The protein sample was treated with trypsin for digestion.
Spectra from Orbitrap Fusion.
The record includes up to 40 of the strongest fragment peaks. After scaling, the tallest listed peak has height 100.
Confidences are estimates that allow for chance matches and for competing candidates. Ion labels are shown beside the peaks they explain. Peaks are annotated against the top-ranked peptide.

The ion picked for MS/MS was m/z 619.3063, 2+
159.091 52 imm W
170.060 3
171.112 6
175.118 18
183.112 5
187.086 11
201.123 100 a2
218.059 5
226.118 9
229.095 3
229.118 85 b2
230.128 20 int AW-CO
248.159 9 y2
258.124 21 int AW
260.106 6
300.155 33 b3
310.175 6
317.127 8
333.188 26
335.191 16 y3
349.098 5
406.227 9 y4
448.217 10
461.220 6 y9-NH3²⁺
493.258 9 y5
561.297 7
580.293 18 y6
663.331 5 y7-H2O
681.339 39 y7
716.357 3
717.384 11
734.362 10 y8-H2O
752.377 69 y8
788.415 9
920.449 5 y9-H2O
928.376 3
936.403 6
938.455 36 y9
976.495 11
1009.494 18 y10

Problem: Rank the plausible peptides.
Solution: DLAWATSSASTK - 99%